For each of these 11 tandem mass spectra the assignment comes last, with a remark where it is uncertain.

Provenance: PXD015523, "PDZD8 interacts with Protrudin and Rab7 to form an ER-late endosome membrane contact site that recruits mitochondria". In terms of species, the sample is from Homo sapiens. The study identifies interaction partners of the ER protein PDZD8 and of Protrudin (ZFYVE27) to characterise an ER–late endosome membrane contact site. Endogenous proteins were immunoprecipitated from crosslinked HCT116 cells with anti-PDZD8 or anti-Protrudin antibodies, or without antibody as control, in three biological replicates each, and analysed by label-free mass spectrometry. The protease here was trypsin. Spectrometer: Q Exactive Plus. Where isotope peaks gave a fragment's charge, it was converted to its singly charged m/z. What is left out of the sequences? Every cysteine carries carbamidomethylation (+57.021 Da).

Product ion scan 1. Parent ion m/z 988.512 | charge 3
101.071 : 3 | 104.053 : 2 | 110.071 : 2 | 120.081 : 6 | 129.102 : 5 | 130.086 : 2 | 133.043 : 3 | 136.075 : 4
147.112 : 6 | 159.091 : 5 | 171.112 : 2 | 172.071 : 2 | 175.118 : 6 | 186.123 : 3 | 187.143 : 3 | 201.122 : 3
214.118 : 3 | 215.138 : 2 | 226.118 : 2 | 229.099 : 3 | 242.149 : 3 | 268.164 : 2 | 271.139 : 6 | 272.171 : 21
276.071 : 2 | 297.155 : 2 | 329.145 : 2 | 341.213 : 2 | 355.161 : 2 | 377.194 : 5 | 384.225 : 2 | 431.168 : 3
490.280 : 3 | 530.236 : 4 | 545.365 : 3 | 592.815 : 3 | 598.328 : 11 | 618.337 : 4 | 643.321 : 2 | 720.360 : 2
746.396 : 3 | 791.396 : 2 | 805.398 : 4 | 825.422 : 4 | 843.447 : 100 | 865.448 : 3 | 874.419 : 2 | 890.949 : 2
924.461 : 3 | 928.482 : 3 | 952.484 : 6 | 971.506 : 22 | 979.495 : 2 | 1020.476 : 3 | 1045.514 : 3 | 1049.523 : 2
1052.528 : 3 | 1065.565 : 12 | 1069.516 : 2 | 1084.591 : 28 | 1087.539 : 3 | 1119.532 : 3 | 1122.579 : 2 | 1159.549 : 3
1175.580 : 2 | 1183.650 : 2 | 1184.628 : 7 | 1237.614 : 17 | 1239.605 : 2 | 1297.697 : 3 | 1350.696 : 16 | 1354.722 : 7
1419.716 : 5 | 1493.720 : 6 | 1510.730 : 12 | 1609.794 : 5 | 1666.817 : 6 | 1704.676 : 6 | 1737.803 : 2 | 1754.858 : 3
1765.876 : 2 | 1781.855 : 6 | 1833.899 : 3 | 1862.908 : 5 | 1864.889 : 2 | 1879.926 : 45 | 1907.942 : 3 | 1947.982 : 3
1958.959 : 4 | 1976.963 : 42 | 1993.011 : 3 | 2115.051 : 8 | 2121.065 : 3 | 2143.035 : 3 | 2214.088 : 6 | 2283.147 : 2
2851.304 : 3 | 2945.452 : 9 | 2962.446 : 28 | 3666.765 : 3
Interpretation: DVNLRPEQLGDICVGNVLQPGAGAIMAR [0.99]
Molecular formula: C125H211N39O40S2 | Order taken from the database: D1-N3, L4-R5, P6-Q8, G21-A22, G23-A24, M26-A27
Peak identities: 843.447 -> y9, 1879.926 -> b17, 1084.591 -> y11, 971.506 -> y10, 1237.614 -> b11, 1350.696 -> b12, 1510.730 -> b13, 1065.565 -> b9, 598.328 -> b5, 1354.722 -> y14, 175.118 -> y1, 1666.817 -> b15, 271.139 -> int VGN, 952.484 -> b8, 1609.794 -> b14, 1862.908 -> b17-NH3, 377.194 -> y3, 618.337 -> y6, 805.398 -> b14^2+, 242.149 -> int QL, 431.168 -> int CVGN, 101.071 -> immonium Q, 1993.011 -> b18, 214.118 -> int VN, 2121.065 -> b19, 186.123 -> int VN-CO, 1052.528 -> b19-NH3^2+, 746.396 -> y8, 133.043 -> immonium C(cam), 490.280 -> y4, 1297.697 -> y13, 226.118 -> int QP, 384.225 -> int GNVL, 329.145 -> b3, 104.053 -> immonium M, 1122.579 -> b10, 1183.650 -> y12, 171.112 -> int LG, 172.071 -> int GN, 355.161 -> int PEQ

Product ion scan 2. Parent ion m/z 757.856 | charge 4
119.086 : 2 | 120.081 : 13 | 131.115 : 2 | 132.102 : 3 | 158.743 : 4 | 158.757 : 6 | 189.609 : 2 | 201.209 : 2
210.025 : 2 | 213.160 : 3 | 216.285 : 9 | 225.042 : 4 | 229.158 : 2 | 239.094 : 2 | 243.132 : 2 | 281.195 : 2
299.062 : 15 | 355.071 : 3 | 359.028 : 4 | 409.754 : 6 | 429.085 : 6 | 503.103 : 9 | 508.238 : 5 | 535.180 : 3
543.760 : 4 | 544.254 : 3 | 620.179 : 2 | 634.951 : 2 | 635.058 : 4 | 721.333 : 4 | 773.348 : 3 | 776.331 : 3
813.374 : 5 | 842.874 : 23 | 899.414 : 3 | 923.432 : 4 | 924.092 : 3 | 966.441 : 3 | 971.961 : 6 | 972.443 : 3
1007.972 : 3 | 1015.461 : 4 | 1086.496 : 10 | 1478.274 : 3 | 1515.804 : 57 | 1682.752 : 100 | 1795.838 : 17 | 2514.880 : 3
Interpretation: ERTAADELEAFLGGGAPGGRHPGGGDYEEL [0.90]
Molecular formula: C129H194N38O47 | Order taken from the database: E1-E7, L8-E9, G14-E28
Peak identities: 1682.752 -> y18, 1795.838 -> y19, 120.081 -> immonium F, 1086.496 -> b10, 971.961 -> y20^2+, 813.374 -> y17^2+, 508.238 -> b9^2+, 923.432 -> b28^3+, 543.760 -> b10^2+, 1015.461 -> b9, 966.441 -> b29^3+, 776.331 -> y16-NH3^2+, 773.348 -> b7, 132.102 -> y1, 243.132 -> y2-H2O

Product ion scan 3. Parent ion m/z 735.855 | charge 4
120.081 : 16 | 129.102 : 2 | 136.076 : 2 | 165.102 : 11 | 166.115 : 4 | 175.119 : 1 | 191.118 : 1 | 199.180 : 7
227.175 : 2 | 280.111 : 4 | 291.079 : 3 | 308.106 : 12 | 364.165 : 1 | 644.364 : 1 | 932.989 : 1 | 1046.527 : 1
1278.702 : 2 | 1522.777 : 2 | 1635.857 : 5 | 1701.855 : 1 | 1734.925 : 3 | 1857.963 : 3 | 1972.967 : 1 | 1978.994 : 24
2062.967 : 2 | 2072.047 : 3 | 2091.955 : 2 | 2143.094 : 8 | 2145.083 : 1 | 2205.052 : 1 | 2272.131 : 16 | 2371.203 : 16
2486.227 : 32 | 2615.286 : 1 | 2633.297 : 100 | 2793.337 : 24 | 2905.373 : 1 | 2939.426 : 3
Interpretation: FCFDVEAVDRPGVITMQALSEEDRR [0.99]
Molecular formula: C125H198N36O42S2 | Order taken from the database: P11-D23
Peak identities: 2633.297 -> y23, 2486.227 -> y22, 2793.337 -> y24, 120.081 -> immonium F, 2371.203 -> y21, 2272.131 -> y20, 308.106 -> b2, 2143.094 -> y19, 166.115 -> y2^2+, 280.111 -> a2, 2072.047 -> y18, 1857.963 -> y16, 2615.286 -> y23-H2O, 1972.967 -> y17, 175.119 -> y1, 1701.855 -> y15

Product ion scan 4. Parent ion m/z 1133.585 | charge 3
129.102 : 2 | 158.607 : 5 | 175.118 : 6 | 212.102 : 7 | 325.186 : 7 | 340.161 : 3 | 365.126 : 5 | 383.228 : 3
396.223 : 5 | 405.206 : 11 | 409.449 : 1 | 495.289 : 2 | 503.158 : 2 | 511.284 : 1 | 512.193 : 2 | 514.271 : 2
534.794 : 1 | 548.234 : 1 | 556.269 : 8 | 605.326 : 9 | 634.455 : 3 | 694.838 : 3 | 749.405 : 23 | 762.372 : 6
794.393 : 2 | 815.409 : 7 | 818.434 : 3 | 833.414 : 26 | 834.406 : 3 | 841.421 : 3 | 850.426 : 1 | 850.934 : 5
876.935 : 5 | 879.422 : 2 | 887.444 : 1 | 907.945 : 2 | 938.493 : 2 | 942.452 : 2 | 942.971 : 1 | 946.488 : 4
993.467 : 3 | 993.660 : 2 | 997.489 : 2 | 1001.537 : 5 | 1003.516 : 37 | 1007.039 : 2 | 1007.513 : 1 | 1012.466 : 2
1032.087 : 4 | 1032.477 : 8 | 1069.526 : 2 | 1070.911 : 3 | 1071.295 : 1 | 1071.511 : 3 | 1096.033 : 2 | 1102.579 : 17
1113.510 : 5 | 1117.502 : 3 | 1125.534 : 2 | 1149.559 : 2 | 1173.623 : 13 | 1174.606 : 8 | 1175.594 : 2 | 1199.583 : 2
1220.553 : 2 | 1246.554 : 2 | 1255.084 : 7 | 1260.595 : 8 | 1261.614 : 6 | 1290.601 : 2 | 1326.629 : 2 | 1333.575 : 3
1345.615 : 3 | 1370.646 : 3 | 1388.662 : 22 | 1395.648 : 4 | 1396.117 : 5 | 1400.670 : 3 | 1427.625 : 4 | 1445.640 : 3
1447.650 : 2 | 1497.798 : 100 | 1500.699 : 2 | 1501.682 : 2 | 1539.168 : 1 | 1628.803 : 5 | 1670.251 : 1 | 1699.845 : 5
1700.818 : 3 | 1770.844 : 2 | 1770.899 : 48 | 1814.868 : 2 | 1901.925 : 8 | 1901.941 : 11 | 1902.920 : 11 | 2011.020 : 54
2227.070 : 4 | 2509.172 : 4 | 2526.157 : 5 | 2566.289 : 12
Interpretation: ERESFLAPSSGVQPTLAMPNIAVGQNVTVTER [0.90]
Molecular formula: C146H240N42O49S | Order taken from the database: E1-L6, P8-Q13, P14-L16, P19-I21, N26-V27, T28-V29, T30-E31
Peak identities: 1497.798 -> y14, 1770.899 -> b17, 1003.516 -> y9, 833.414 -> b7, 749.405 -> y14^2+, 1388.662 -> b13, 1102.579 -> y10, 1173.623 -> y11, 2566.289 -> y25, 1901.941 -> b18, 405.206 -> y3, 605.326 -> y5, 556.269 -> int PSSGVQ, 815.409 -> b7-H2O, 212.102 -> int PN, 325.186 -> int VQP, 762.372 -> b6, 175.118 -> y1, 1699.845 -> b16, 396.223 -> int PNIA, 876.935 -> b17-H2O^2+, 946.488 -> y8, 383.228 -> int PTLA, 841.421 -> b16-H2O^2+, 694.838 -> b13^2+, 818.434 -> y7, 1370.646 -> b13-H2O, 495.289 -> int PNIAV, 514.271 -> int PTLAM, 942.452 -> b18-H2O^2+, 850.426 -> b16^2+, 942.971 -> b18-NH3^2+

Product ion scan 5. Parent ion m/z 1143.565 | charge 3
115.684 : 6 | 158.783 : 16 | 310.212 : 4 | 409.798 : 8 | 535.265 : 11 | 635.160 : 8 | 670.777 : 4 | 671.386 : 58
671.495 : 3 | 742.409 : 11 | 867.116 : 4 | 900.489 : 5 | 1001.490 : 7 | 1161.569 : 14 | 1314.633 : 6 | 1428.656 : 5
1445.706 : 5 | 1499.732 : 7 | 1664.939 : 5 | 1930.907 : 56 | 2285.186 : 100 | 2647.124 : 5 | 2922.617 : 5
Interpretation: VLSSCPQAGEATLLAPSTEAGGGLTCASAPQGTLR [0.60]
Peak identities: 671.386 -> y6, 1930.907 -> y20, 1161.569 -> y11, 742.409 -> y7, 1001.490 -> y21^2+, 1499.732 -> y16-NH3, 1314.633 -> b13, 1445.706 -> y15, 900.489 -> y9

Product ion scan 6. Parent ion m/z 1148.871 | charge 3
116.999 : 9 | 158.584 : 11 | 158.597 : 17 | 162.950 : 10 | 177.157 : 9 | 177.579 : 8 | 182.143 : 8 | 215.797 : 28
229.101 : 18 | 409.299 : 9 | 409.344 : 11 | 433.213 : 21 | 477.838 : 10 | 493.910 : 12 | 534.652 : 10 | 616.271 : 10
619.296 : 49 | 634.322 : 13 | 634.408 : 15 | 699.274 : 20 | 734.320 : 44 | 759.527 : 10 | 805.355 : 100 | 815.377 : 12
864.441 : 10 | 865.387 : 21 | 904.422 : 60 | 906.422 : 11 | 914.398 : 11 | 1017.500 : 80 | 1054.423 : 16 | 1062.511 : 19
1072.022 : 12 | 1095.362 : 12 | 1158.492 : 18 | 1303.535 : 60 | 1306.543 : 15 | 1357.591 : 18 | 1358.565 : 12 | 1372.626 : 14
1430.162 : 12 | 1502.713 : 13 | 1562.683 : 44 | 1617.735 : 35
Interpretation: FGSHGEGNGQFNAPTGVAVDSNGNIIVADWGNSR [0.90]
Molecular formula: C147H218N46O51 | Order taken from the database: F1-A13, P14-V19, S21-I25, G31-R34
Peak identities: 805.355 -> y7, 1017.500 -> y9, 1303.535 -> b13, 904.422 -> y8, 619.296 -> y5, 734.320 -> y6, 1617.735 -> y15, 433.213 -> y4, 1062.511 -> y21-H2O^2+, 1502.713 -> y14

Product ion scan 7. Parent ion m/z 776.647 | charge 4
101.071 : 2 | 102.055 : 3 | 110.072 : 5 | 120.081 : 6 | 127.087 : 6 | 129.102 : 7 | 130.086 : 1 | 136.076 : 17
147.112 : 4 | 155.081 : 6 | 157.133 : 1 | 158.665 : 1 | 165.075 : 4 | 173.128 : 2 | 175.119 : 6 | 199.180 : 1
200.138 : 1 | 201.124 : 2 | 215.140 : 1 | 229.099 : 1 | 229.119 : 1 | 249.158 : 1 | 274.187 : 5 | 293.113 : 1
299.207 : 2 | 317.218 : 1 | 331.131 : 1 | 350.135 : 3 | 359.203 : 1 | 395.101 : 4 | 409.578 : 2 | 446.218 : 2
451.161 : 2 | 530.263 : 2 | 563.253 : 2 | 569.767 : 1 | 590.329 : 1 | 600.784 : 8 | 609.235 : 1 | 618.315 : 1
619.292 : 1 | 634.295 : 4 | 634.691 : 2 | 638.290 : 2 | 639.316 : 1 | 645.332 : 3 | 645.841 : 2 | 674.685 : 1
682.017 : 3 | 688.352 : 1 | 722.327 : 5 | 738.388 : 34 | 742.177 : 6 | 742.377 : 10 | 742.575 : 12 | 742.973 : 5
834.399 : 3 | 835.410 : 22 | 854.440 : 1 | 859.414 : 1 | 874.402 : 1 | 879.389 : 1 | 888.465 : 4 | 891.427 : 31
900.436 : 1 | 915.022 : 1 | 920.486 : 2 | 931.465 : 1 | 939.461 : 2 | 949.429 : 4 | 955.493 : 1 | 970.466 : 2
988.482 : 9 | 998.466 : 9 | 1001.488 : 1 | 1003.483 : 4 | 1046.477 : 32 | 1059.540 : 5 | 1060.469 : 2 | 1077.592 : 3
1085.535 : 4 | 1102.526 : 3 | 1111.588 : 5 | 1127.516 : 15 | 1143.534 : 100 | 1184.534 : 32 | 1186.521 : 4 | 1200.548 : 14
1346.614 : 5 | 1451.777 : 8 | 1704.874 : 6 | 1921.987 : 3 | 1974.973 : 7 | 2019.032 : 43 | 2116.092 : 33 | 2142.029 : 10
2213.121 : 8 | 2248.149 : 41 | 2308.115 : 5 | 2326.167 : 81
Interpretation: GPTQHELQPPPGGPGTLSLHFLNPQEAQR [0.90]
Molecular formula: C137H211N41O42 | Order taken from the database: G1-P2, T3-Q8, G12-F21, L22-Q28
Peak identities: 2019.032 -> y19, 738.388 -> y21^3+, 2116.092 -> y20, 891.427 -> b8, 988.482 -> b9, 2213.121 -> y21, 155.081 -> b2, 175.119 -> y1, 127.087 -> a2, 120.081 -> immonium F, 110.072 -> immonium H, 1085.535 -> b10, 102.055 -> immonium E, 1921.987 -> y18, 970.466 -> b9-H2O, 101.071 -> immonium Q, 446.218 -> b8^2+, 955.493 -> y8, 874.402 -> b8-NH3

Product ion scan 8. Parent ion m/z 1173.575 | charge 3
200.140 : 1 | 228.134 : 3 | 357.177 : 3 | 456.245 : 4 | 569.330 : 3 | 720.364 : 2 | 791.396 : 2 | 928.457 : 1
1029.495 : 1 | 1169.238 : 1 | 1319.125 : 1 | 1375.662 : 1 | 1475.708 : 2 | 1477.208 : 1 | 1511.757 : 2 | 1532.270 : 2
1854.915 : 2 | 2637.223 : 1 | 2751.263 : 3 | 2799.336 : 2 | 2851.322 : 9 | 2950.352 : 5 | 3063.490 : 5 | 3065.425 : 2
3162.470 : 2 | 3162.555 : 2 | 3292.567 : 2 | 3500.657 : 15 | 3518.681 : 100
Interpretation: NLEVIVTNGYDKDGFVQDIQNDIHASSSLNGR [0.90]
Molecular formula: C150H236N44O54 | Order taken from the database: N1-L2, N8-D13, G14-D18, I19-I23, S26-R32
Peak identities: 2851.322 -> y26, 2950.352 -> y27, 3063.490 -> y28, 456.245 -> b4, 357.177 -> b3, 228.134 -> b2, 569.330 -> b5, 3162.555 -> y29, 791.396 -> y8, 1511.757 -> y14, 1475.708 -> y27^2+, 2799.336 -> b25, 720.364 -> y7, 1532.270 -> y28^2+, 200.140 -> a2, 928.457 -> y9, 1029.495 -> y19^2+, 1375.662 -> y25^2+

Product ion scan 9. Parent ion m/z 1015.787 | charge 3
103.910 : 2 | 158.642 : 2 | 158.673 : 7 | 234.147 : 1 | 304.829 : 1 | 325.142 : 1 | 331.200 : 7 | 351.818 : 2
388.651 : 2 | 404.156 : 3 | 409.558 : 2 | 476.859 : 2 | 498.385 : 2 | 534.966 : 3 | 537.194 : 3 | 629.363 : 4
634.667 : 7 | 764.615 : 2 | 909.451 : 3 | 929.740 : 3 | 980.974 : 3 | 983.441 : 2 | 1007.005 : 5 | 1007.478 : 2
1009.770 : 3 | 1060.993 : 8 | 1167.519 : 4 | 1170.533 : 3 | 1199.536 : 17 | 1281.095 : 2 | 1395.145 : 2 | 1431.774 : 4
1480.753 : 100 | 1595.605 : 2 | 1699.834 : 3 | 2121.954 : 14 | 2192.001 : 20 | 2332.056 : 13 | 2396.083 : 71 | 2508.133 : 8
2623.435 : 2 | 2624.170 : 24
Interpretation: NGSYDIGM(+15.99)ACGVESMSLADRGNPGNITSR [0.60]
Peak identities: 2396.083 -> y23, 2624.170 -> y25, 2192.001 -> y21, 2332.056 -> y23-CH4SO, 1060.993 -> y20^2+, 980.974 -> y19^2+, 404.156 -> b4-H2O, 537.194 -> b5, 1009.770 -> precursor-H2O^3+

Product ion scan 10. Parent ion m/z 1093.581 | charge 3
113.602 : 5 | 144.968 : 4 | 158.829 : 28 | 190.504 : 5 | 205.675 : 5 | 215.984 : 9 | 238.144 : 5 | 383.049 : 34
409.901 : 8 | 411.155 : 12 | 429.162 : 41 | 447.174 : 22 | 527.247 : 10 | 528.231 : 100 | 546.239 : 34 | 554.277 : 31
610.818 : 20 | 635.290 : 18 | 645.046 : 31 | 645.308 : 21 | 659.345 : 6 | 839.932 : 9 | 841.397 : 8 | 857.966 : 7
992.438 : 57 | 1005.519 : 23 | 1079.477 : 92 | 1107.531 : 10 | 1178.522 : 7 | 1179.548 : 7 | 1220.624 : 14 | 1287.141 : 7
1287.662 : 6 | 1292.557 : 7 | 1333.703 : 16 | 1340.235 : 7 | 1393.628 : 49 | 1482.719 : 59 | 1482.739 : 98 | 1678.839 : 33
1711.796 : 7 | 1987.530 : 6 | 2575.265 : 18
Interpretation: AIVQQWLEYRVTQVDGHSSKNDIHTLLK [0.60]
Peak identities: 1220.624 -> b21^2+, 857.966 -> b14^2+, 1287.662 -> b10

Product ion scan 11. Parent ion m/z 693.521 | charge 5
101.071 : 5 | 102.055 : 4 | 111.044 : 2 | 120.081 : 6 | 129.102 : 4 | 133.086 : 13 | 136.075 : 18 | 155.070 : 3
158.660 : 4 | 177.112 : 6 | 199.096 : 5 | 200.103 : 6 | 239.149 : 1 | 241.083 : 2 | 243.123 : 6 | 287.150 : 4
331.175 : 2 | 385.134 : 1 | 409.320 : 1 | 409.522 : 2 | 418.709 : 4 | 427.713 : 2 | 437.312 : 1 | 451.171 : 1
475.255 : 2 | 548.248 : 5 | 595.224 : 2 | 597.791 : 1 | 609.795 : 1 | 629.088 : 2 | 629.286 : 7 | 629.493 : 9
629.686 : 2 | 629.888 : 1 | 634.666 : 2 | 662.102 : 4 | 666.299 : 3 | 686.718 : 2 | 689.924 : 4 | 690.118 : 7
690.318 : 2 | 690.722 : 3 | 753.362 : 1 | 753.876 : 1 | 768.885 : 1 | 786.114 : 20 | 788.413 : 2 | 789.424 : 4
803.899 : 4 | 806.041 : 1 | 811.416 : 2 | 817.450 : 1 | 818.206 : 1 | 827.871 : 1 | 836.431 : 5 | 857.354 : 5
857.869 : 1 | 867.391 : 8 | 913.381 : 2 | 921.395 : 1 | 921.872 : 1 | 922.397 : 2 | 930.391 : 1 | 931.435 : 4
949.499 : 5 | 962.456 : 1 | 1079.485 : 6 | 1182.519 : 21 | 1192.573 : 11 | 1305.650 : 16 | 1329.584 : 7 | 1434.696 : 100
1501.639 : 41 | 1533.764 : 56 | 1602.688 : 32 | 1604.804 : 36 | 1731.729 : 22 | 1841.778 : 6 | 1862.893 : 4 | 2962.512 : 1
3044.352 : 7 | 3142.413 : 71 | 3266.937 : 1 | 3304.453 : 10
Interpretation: NENVDRHVDLLEVAQETDGFSGSDLKEMCR [0.90]
Molecular formula: C142H227N43O54S2 | Order taken from the database: N1-D9, D18-G19, G22-D24, L25-R30
Peak identities: 1434.696 -> b12, 1533.764 -> b13, 1501.639 -> y13, 1604.804 -> b14, 1602.688 -> y14, 1731.729 -> y15, 1182.519 -> y10, 1305.650 -> b11, 1192.573 -> b10, 690.118 -> precursor-NH3^5+, 1329.584 -> y11, 120.081 -> immonium F, 200.103 -> int AQ, 1841.778 -> y16-H2O, 1079.485 -> b9, 857.354 -> y15-H2O^2+, 101.071 -> immonium Q, 548.248 -> y9^2+, 689.924 -> precursor-H2O^5+, 418.709 -> y6^2+, 102.055 -> immonium E, 690.318 -> precursor-NH3^5+ 13C, 930.391 -> y16^2+, 921.395 -> y16-H2O^2+